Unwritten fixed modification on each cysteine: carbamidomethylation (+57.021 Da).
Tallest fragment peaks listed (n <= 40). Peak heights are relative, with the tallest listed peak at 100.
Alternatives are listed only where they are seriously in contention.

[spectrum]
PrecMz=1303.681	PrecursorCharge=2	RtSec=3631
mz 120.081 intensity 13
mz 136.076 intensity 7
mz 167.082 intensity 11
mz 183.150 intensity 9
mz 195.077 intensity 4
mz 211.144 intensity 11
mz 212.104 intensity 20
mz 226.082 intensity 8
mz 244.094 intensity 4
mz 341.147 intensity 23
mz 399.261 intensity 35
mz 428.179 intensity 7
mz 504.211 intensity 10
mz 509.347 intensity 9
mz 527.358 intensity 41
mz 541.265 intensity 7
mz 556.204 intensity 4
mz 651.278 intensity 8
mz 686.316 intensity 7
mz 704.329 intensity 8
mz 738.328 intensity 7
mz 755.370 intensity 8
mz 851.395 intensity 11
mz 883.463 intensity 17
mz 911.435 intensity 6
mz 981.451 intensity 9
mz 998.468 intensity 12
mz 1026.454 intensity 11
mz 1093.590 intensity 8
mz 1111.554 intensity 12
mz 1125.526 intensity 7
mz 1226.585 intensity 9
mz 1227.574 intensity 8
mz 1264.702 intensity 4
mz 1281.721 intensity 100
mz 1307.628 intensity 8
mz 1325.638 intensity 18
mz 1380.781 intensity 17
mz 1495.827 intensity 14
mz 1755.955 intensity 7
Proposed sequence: LSPNEYFFLDVPTSNQQVKPLGL
Conf.: 90%
Competing matches: none
Theoretical neutral mass: 2605.3428 Da | Explained intensity: 81% | Backbone bonds with an ion: 9 of 22 | Observed mass: 2605.347 Da | Order not shown by the fragments: L1-E5, P12-V18, P20-L23
Peak labels:
- immonium F, 120.08
- immonium Y, 136.08
- int PL-CO, 183.15
- int PL, 211.14
- int PN, 212.10
- int NE-H2O, 226.08
- int NE, 244.09
- int PNE, 341.15
- y4+, 399.26
- int SPNE, 428.18
- int PNEY, 504.21
- y5+, 527.36
- b5+, 541.27
- int PNEYF, 651.28
- b6-H2O+, 686.32
- b6+, 704.33
- b7+, 851.40
- b8-NH3+, 981.45
- b8+, 998.47
- b9+, 1111.55
- b10+, 1226.59
- y12-NH3+, 1264.70
- y12+, 1281.72
- b11-H2O+, 1307.63
- b11+, 1325.64
- y13+, 1380.78
- y14+, 1495.83
- y16+, 1755.96

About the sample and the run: Species: Homo sapiens. MS2 fragmentation method: HCD.